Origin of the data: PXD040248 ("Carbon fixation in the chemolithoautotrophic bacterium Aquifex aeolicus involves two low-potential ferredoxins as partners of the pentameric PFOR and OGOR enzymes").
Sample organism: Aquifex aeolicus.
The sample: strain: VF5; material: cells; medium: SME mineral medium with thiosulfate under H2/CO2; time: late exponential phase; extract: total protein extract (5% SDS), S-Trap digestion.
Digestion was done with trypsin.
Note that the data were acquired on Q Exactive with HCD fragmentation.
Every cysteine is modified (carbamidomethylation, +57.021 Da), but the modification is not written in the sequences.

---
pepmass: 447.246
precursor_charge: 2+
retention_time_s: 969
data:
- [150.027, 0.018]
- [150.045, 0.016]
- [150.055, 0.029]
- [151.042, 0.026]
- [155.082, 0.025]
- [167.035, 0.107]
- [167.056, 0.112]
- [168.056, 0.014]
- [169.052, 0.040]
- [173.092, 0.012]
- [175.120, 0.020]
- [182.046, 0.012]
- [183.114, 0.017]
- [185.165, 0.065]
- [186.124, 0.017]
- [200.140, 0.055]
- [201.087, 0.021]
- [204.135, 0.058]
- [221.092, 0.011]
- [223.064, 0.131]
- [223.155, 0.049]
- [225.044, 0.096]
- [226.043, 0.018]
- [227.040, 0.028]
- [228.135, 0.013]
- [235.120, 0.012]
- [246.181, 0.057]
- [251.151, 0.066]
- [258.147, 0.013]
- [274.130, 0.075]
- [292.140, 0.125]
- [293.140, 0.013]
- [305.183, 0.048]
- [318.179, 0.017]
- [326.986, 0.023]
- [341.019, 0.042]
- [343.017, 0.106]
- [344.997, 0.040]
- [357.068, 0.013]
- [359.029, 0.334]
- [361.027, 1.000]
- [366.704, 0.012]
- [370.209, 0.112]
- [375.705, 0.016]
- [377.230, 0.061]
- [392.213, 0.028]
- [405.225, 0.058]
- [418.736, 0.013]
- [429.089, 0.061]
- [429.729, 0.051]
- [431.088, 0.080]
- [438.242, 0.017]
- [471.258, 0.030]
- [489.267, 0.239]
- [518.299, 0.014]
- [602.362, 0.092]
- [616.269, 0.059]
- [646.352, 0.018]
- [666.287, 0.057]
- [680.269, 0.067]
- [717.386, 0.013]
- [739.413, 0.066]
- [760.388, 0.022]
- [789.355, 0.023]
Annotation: 204.135 is y2, 305.183 is y3, 392.213 is y4, 489.267 is y5, 739.413 is y7, 370.209 is y7++, 418.736 is y8++, 155.082 is b2, 292.140 is b3, 405.225 is b4, 186.124 is y2-H2O, 471.258 is y5-H2O, 274.130 is b3-H2O, 377.230 is a4, 438.242 is prec-H2O++
Candidate: GPHLPSTGK (confidence 99%)
Modifications: none; Elemental formula: C39H64N12O12; Theoretical neutral mass: 892.4767 Da; Intensity explained: 23%; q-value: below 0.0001; From protein: Threonine--tRNA ligase (thrS, O67583); Measured neutral mass: 892.477 Da; Order not fixed by the main ion series: G8-K9